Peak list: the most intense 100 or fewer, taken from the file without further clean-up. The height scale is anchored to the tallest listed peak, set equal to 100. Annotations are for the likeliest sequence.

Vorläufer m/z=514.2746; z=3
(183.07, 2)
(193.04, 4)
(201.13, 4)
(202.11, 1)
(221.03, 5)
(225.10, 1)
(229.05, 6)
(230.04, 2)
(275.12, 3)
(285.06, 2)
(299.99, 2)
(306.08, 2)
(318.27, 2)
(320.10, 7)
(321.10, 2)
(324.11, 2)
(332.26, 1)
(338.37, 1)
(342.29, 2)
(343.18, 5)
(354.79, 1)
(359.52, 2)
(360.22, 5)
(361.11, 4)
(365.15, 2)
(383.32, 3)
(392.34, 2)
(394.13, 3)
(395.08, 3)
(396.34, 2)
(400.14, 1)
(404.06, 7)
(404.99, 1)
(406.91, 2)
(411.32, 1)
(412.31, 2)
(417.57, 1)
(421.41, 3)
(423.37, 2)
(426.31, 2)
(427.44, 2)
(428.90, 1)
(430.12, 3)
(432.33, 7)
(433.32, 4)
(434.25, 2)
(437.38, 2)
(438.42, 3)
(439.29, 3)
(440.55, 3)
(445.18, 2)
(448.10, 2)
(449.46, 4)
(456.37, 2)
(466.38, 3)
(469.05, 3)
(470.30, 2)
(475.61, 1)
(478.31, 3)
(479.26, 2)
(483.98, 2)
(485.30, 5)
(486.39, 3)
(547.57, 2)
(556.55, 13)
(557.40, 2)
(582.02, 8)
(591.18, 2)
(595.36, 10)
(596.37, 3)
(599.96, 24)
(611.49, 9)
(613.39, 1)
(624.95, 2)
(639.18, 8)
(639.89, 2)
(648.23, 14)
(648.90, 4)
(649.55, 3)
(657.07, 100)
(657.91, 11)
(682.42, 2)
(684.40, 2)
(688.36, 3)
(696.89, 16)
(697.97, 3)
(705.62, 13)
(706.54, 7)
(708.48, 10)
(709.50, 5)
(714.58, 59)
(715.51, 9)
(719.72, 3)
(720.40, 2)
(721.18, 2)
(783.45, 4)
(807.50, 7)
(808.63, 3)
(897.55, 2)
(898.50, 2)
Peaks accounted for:
| m/z | ion |
|---|---|
| 611.49 | y5 |
| 682.42 | y6 |
| 783.45 | y7 |
| 897.55 | y8 |
| 556.55 | y10²⁺ |
| 599.96 | y11²⁺ |
| 657.07 | y12²⁺ |
| 714.58 | y13²⁺ |
| 229.05 | b2 |
| 343.18 | b3 |
| 705.62 | y13-H2O²⁺ |
| 201.13 | a2 |
| 648.23 | y12-H2O²⁺ or y12-NH3²⁺ |
Best hit: IDNSTINTALSHVR - 99%
PTMs: none
Formula: C64H109N21O23
Theoretical neutral mass: 1539.8005 Da
Precursor mass error: +0.9 ppm
Backbone bonds with an ion: 8 of 13
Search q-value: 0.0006
Observed mass: 1539.802 Da

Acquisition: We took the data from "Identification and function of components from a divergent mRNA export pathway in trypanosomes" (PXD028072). Organism(s): Trypanosoma cruzi Dm28c. Sample conditions: strain: Dm28c; genotype: wild type. Protease for the digest: trypsin. The spectra were recorded on LTQ Orbitrap XL ETD. Fragment masses are of low resolution, good to about 0.5 m/z.